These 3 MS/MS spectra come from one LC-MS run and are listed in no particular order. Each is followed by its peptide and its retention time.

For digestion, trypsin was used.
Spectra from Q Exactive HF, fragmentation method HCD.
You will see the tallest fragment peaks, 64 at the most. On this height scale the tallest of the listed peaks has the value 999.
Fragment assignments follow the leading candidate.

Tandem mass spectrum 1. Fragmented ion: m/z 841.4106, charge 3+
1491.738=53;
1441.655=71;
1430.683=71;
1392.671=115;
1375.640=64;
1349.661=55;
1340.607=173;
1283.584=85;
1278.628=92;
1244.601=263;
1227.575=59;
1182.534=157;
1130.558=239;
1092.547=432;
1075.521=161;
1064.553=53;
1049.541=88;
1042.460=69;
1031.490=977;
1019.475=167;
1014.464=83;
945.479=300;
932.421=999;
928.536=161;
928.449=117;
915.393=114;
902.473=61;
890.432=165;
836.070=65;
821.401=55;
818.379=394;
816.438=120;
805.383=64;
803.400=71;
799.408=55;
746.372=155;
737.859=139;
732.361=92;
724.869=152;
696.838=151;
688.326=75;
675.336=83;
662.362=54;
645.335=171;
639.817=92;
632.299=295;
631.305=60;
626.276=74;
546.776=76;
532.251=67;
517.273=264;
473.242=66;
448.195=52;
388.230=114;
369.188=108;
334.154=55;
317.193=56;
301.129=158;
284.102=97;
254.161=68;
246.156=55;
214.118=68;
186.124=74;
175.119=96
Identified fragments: 175.119 y1 +R | 246.156 y2 +A | 317.193 y3 +A | 388.230 y4 +A | 517.273 y5 +E | 632.299 y6 +D | 818.379 y7 +W | 932.421 y8 +N | 1031.490 y9 +V | 1130.558 y10 +V | 1244.601 y11 +N | 1430.683 y12 +W | 254.161 b2 +RP | 369.188 b3 +D | 532.251 b4 +Y | 645.335 b5 +I | 816.438 b6 +K[Carbamyl] | 945.479 b7 +E | 473.242 b7^2 | 1092.547 b8 +F | 546.776 b8^2 | 1278.628 b9 +W | 639.817 b9^2 | 1392.671 b10 +N | 696.838 b10^2 | 1491.738 b11 +V | 746.372 b11^2 | 915.393 y8-NH3 | 1014.464 y9-NH3 | 1227.575 y11-NH3 | 799.408 b6-NH3 | 928.449 b7-NH3 | 1075.521 b8-NH3 | 631.305 b9-NH3^2 | 1375.640 b10-NH3 | 688.326 b10-NH3^2 | 737.859 b11-NH3^2 | 1064.553 a8 | 186.124 internal NV-CO | 214.118 internal NV | 301.129 internal WN | 334.154 internal FW | 448.195 internal FWN
Candidate sequences:
1. RPDYIK[Carbamyl]EFWNVVNWDEAAAR | probable
Elution time: 125.2 minutes

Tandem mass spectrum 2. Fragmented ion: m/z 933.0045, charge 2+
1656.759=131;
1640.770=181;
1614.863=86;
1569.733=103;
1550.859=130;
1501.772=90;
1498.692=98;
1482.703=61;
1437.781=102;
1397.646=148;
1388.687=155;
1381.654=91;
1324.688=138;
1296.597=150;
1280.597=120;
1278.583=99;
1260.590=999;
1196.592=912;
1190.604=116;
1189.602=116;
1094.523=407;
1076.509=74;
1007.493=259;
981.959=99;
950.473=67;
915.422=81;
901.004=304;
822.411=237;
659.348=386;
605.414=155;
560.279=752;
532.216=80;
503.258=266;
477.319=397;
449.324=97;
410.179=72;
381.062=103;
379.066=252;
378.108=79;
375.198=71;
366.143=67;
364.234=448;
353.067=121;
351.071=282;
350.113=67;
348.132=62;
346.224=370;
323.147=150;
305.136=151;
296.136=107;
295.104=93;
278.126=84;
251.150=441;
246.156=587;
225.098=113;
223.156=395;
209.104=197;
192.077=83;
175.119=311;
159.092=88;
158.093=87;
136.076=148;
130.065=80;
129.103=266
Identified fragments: 175.119 y1 +R | 246.156 y2 +A | 375.198 y3 +Q[Deamidated] | 503.258 y4 +Q | 1076.509 y9 | 1260.590 y11 +PS | 1388.687 y12 +K | 1501.772 y13 +L | 1614.863 y14 +L | 251.150 b2 +HI | 364.234 b3 +L | 477.319 b4 +L | 605.414 b5 +K | 158.093 y1-NH3 | 1196.592 y11-CH4SO | 1324.688 y12-CH4SO | 1437.781 y13-CH4SO | 1550.859 y14-CH4SO | 346.224 b3-H2O | 223.156 a2 | 449.324 a4 | 901.004 precursor-CH4SO^2
Candidate sequences:
1. HILLKPSPIM[Oxidation]TDQQ[Deamidated]AR | probable
Elution time: 59.9 minutes

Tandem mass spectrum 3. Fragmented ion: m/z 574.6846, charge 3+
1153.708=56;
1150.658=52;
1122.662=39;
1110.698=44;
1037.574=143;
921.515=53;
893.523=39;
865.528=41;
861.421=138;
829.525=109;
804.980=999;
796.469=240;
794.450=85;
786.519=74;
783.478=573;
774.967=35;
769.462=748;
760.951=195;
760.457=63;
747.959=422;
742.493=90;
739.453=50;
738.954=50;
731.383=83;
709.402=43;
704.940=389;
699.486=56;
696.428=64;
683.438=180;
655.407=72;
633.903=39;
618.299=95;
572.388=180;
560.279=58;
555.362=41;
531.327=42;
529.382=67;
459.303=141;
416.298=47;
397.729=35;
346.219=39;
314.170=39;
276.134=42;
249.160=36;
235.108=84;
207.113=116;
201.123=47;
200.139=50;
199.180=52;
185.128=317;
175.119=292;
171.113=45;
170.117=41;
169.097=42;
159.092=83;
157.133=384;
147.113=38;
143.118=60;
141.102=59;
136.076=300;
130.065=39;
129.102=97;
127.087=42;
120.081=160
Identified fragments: 175.119 y1 +R | 346.219 y2 +K[Carbamyl] | 459.303 y3 +L | 572.388 y4 +I | 742.493 y6 +GI | 829.525 y7 +S | 1153.708 y10 +PQV | 655.407 y11^2 +R | 704.940 y12^2 +V | 769.462 y13^2 +E | 804.980 y14^2 +A | 185.128 b2 +IA | 314.170 b3 +E | 794.450 b7 | 397.729 b7^2 | 893.523 b8 +V | 1037.574 b10 +SG | 1150.658 b11 +I | 555.362 y4-NH3 | 696.428 y12-NH3^2 | 760.457 y13-H2O^2 | 760.951 y13-NH3^2 | 796.469 y14-NH3^2 | 157.133 a2 | 865.528 a8 | 1122.662 a11 | 143.118 internal GI-CO | 171.113 internal GI
Candidate sequences:
1. IAEVRPQVSGIILK[Carbamyl]R | probable
Elution time: 83.4 minutes